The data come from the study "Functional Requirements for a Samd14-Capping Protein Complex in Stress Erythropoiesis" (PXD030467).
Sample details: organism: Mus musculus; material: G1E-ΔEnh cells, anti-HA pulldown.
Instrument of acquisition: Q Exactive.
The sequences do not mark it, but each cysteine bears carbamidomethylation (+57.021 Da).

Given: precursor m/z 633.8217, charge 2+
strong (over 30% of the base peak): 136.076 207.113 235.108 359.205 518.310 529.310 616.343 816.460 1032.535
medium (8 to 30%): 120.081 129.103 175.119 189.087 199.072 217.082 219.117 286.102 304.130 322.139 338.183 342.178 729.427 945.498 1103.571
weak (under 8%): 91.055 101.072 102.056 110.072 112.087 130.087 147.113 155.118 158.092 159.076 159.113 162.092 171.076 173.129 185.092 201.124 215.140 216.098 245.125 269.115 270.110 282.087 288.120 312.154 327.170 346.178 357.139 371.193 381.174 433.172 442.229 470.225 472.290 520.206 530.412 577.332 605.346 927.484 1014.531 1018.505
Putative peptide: YASQ(deam)SISGIPSR
Probability correct: 99%
Close rivals: n/a
PTMs: deamidation on Q4; Molecular formula: C54H87N15O20; Monoisotopic mass: 1265.6252 Da
Peak assignments: 136.076 Y immonium; 616.343 y6; 207.113 a2; 359.205 y3; 816.460 y8; 1032.535 y10; 235.108 b2; 529.310 y5; 342.178 y3-17; 175.119 y1; 729.427 y7; 217.082 int(SQ(deam)); 945.498 y9; 322.139 b3; 304.130 b3-18; 1103.571 y11; 199.072 int(SQ(deam)-18); 189.087 int(SQ(deam)-28); 1014.531 y10-18; 472.290 y4; 173.129 int(SI-28); 433.172 b4-18; 201.124 int(SI); 159.076 int(AS); 270.110 int(ASQ(deam)-18); 158.092 y1-17; 520.206 b5-18; 927.484 y9-18; 185.092 int(PS); 245.125 y2-17; 288.120 int(ASQ(deam)); 112.087 R-17 immonium